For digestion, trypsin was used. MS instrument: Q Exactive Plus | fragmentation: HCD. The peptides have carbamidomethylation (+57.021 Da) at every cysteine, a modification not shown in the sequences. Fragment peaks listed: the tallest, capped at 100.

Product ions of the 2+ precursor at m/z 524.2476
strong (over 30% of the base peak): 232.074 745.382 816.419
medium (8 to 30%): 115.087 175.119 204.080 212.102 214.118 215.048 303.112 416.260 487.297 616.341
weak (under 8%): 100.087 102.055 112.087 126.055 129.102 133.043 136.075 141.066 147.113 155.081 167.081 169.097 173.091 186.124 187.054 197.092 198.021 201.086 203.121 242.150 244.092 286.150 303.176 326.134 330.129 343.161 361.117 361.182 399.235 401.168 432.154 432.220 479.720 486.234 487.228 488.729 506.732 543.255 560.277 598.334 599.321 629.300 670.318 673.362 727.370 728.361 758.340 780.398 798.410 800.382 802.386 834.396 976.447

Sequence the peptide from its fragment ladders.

The neutral mass calculated from the precursor m/z 524.2476 and charge 2+ is 1046.481 Da.

Reading the y ions from the C-terminus, with water plus a proton (19.018) as the start:
y1 175.119: +156.101 = R
y2 303.176: +128.057 = Q
y3 416.260: +113.084 = L/I
y4 487.297: +71.037 = A
y5 616.341: +129.044 = E
y6 745.382: +129.041 = E
y7 816.419: +71.037 = A
y8 976.447: +160.028 = C(+57.02)
Interval from the last y ion to the full peptide (MH+): 71.04 = A

b-ion series, N-terminus onward, starting at 1.007 (a proton):
b2 232.074: +231.067 = a gap, perhaps A + C(+57.02)
b3 303.112: +71.038 = A
b4 432.154: +129.042 = E

The peptide in the match is ACAEEALQR, at 1046.481 Da by calculation. The masses do not tell L from I, so that choice is not read from the ladders.

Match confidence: high
Fragment assignments:
- 816.42: y7+
- 232.07: b2+
- 745.38: y6+
- 616.34: y5+
- 204.08: a2+
- 487.30: y4+
- 175.12: y1+
- 416.26: y3+
- 303.11: b3+
- 303.18: y2+
- 488.73: y8++
- 133.04: imm(C(cam))
- 286.15: y2-NH3+
- 479.72: y8-H2O++
- 361.12: int. CAE
- 727.37: y6-H2O+
- 201.09: int. AE
- 798.41: y7-H2O+
- 598.33: y5-H2O+
- 330.13: int. AEE
- 173.09: int. AE-CO
- 102.06: imm(E)
- 976.45: y8+
- 432.15: b4+
- 728.36: y6-NH3+
- 401.17: int. AEEA
- 242.15: int. LQ
- 399.24: y3-NH3+
- 112.09: imm(R-NH3)